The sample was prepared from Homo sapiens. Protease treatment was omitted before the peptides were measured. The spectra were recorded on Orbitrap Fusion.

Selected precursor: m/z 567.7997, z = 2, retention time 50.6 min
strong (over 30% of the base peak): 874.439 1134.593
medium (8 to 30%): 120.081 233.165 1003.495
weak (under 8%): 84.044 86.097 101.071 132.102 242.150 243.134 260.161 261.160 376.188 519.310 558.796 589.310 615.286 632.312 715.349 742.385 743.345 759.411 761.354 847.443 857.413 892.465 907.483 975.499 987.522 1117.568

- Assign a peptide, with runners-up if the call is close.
  FLDGRTGQQL, very strong, 99%

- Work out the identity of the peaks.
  {"84.04": "Imm-Q-NH3", "86.10": "Imm-L/I", "101.07": "Imm-Q", "120.08": "Imm-F", "132.10": "y1", "233.17": "a2", "242.15": "y2-H2O", "243.13": "y2-NH3", "260.16": "y2", "261.16": "b2", "376.19": "b3", "558.80": "prec-H2O^2+", "589.31": "b5", "742.39": "y7-NH3", "759.41": "y7", "874.44": "y8", "975.50": "a9", "987.52": "y9", "1003.50": "b9", "1134.59": "prec"}

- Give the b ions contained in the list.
  b2, b3, b5 and b9.

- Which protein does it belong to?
  Target of Nesh-SH3 (ABI3BP, Q7Z7G0), residues 1012 to 1021.

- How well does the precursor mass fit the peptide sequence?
  Calculation gives m/z 567.7987, hence an error of +1.7 ppm.

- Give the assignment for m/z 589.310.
  m/z 589.310 = b5; the first 5 residues (FLDGR), charge 1+.